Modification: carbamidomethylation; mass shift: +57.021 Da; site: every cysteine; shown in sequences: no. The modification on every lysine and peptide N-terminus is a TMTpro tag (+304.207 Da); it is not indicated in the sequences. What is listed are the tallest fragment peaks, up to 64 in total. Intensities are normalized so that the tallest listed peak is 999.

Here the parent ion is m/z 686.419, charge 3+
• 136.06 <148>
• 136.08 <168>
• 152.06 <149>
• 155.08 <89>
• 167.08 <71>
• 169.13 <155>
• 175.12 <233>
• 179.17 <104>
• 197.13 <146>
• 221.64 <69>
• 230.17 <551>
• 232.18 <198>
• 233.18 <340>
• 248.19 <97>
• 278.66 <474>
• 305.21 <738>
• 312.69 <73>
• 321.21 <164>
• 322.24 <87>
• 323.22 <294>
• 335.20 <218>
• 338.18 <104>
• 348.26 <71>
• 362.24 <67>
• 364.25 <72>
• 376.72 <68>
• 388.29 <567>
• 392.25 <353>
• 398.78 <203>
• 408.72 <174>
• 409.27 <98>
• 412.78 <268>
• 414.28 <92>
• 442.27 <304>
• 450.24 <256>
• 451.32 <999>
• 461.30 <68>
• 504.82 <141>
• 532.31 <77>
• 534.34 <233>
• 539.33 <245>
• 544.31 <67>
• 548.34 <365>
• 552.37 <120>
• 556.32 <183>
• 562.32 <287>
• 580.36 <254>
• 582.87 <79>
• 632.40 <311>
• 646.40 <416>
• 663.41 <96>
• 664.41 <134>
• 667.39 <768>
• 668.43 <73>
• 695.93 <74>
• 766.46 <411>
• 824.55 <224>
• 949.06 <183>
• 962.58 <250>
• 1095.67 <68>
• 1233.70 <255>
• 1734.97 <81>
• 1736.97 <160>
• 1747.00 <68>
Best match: SKPSSPVVSEK, 0.99
Modifications: only the fixed ones
Matched intensity: 43%
Cleavages seen: 9 of 10
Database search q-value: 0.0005
Organism: Mus musculus
Peak assignments:
451.32 → y1
580.36 → y2
667.39 → y3
766.46 → y4
962.58 → y6
1233.70 → y9
392.25 → b1
824.55 → b2
412.78 → b2 2+
461.30 → b3 2+
504.82 → b4 2+
1095.67 → b5
548.34 → b5 2+
646.40 → b7 2+
695.93 → b8 2+
539.33 → b5-H2O 2+
364.25 → a1
305.21 → whole tag

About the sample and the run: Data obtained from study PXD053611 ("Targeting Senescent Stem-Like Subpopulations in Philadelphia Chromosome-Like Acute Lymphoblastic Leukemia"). The sample is from Mus musculus. Sample conditions: run type: fraction series; material: leukemia cells from xenograft; health: CRLF2-rearranged Ph-like B-cell acute lymphoblastic leukemia; treatment: ruxolitinib in vivo; extract: TiO2 phosphopeptide enrichment; mixed channels: ruxolitinib 0, 3, 7, 28, 56 days in two xenograft models; fraction: 15. Cleaved with trypsin. MS instrument: Q Exactive HF | fragmentation: HCD.